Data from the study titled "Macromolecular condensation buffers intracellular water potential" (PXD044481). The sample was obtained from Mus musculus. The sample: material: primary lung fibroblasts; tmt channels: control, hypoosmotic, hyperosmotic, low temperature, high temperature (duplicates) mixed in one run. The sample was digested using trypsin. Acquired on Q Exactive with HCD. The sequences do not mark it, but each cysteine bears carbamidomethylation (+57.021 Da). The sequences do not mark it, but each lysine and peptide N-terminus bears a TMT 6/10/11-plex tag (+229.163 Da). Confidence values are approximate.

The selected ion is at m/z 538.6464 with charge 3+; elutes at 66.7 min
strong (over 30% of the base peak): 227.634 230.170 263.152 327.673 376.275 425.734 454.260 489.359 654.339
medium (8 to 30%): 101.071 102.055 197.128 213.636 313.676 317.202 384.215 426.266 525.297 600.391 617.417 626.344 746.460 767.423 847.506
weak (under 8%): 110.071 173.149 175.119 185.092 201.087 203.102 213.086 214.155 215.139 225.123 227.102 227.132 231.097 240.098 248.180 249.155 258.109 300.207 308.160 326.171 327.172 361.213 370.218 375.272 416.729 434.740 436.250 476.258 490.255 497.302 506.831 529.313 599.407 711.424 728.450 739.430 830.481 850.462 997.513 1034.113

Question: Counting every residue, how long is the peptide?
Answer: 10 residues.

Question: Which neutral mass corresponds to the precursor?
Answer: Using (m/z − 1.00728) × 3, the mass is 1612.917 Da.

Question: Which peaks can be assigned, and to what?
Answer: 376.28: y1 | 489.36: y2 | 617.42: y3 | 746.46: y4 | 847.51: y5 | 317.20: b1 | 454.26: b2 | 227.63: b2++ | 525.30: b3 | 263.15: b3++ | 654.34: b4 | 327.67: b4++ | 767.42: b5 | 384.22: b5++ | 434.74: b6++ | 997.51: b7 | 599.41: y3-H2O | 600.39: y3-NH3 | 728.45: y4-H2O | 830.48: y5-NH3 | 436.25: b2-H2O | 850.46: b6-H2O | 425.73: b6-H2O++ | 490.26: b7-H2O++ | 426.27: a2 | 497.30: a3 | 626.34: a4 | 739.43: a5 | 197.13: int(LT-H2O) | 201.09: int(AE) | 203.10: int(TE-CO) | 213.09: int(TE-H2O) | 215.14: int(LT) | 231.10: int(TE) | 240.10: int(EQ-H2O) | 258.11: int(EQ) | 101.07: imm(Q) | 102.06: imm(E) | 110.07: imm(H) | 230.17: intact tag

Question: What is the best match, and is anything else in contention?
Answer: SHAELTEQIK, 0.99

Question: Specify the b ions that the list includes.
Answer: b1, b2, b3, b4, b5, b6 and b7.

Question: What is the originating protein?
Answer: Transport and Golgi organization protein 1 homolog (Mia3, A0A0R4J2D3), residues 1400 to 1409.

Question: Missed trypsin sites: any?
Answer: None were missed.

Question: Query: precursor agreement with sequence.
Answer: The error is -1.0 ppm relative to the theoretical m/z of 538.6469.